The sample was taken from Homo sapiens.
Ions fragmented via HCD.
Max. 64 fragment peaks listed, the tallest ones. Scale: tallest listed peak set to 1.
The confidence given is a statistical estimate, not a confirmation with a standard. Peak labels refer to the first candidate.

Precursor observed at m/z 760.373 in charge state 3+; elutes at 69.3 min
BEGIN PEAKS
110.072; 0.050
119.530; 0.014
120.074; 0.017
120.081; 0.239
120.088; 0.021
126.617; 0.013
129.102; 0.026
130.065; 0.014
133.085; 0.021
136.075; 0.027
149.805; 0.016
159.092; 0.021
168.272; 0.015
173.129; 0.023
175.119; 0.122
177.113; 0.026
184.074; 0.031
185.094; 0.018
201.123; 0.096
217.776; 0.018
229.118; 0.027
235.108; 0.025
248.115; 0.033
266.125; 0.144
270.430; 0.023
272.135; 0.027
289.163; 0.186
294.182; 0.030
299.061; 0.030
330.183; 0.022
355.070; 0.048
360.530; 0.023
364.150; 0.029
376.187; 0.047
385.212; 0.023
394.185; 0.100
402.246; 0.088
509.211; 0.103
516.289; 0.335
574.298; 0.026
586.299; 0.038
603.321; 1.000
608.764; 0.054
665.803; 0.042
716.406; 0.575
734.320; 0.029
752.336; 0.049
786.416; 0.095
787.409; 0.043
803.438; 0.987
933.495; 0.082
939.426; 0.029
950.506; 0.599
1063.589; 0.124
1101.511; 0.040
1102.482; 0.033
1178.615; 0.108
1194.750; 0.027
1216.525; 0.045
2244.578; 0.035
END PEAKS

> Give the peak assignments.
175.119: y1 +R
289.163: y2 +N
402.246: y3 +I
516.289: y4 +N
603.321: y5 +S
716.406: y6 +I
803.438: y7 +S
950.506: y8 +F
1063.589: y9 +L
1178.615: y10 +D
266.125: b3 +AGH
394.185: b4 +Q
509.211: b5 +D
752.336: b7 +KD
1216.525: b11
608.764: b11²⁺
272.135: y2-NH3
586.299: y5-NH3
786.416: y7-NH3
248.115: b3-H2O
734.320: b7-H2O
173.129: int SI-CO
201.123: int SI
229.118: int DL
235.108: int FS
364.150: int TFD
376.187: int FDL
110.072: imm. H
120.081: imm. F

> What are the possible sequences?
AGHQDKDTTFDLFSISNINR, probability 0.99

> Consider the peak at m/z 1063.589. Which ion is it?
The peak at m/z 1063.589 belongs to y9, i.e. the last 9 residues (LFSISNINR), charge 1+.

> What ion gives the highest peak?
m/z 603.321 corresponds to y5, i.e. the last 5 residues (SNINR), charge 1+.